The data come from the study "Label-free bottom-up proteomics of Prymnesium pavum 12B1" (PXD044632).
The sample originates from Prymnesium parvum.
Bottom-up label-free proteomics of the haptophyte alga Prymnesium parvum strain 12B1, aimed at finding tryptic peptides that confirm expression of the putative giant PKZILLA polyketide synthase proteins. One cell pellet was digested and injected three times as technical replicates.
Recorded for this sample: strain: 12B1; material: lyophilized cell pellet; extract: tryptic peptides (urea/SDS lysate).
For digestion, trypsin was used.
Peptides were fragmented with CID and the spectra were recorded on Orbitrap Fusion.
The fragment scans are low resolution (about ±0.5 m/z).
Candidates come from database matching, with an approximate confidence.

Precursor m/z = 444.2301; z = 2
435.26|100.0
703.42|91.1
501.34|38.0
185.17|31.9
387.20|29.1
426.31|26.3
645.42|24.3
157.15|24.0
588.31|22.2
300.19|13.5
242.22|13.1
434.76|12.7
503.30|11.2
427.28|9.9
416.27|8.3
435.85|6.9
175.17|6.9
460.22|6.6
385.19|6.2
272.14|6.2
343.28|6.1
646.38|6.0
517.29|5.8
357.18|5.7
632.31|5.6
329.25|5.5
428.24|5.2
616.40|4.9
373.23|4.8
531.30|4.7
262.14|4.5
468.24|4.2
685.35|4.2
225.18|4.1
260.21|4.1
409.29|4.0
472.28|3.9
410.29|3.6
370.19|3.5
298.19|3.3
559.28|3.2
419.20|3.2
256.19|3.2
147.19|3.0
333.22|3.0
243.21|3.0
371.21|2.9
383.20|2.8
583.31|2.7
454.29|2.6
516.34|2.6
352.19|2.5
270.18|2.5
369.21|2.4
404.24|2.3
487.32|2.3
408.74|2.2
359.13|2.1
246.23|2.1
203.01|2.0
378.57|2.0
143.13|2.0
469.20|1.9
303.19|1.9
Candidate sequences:
1. ALDSPAASR - almost certain
Molecular formula: C36H62N12O14
Calculated monoisotopic mass: 886.4508 Da
Error: -5.9 ppm
Explained intensity: 60%
Bond coverage: 7 of 8
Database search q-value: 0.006
Order not fixed by the main ion series: A1-L2
What each peak is: a2 or y1-18 at 157.15, y1 at 175.17, b2 at 185.17, y5-18^2 at 242.22, y2 at 262.14, a3 at 272.14, b3 at 300.19, y3 at 333.22, b4-18 at 369.21, b4 at 387.20, y4 at 404.24, prec-18^2 at 435.26, y5 at 501.34, y6 at 588.31, y7 at 703.42